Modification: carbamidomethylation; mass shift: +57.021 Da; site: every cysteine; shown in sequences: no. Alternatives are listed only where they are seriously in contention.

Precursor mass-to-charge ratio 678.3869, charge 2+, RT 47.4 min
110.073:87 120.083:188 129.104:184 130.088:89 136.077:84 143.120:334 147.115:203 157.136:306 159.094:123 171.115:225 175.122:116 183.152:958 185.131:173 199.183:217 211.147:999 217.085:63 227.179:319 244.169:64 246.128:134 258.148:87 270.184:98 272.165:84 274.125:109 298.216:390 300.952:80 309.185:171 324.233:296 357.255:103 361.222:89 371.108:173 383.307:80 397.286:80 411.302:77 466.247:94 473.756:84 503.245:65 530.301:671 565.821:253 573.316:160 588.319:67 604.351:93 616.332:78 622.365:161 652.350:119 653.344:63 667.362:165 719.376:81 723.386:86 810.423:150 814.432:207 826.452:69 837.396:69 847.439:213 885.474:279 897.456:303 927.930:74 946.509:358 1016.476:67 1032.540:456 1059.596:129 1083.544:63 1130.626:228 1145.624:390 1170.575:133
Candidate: PIIFAFHPSAQK, near certain
Calculated mass: 1354.7398 Da | Explained intensity: 49% | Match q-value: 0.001 | Peptide ends: one end was not made by the enzyme | Residues whose order the peaks leave open: P1-I2, P8-Q11
Identified fragments: y1 at 147.12, y5 at 530.30, y6 at 667.36, y7 at 814.43, y8 at 885.47, y9 at 1032.54, y10 at 1145.62, y10^2+ at 573.32, b2 at 211.15, b3 at 324.23, y1-18 at 129.10, y1-17 at 130.09, y2-17 at 258.15, a2 at 183.15, internal-II-28 at 199.18, internal-II at 227.18, internal-FAFH at 503.25, immonium H at 110.07, immonium F at 120.08

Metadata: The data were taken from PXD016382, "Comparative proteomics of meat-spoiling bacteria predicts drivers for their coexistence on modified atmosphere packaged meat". The sample: material: bacterial cells; medium: meat simulation medium; time: exponential growth phase. Peptides were generated by digestion with trypsin. Run on Q Exactive HF-X, fragmented with HCD.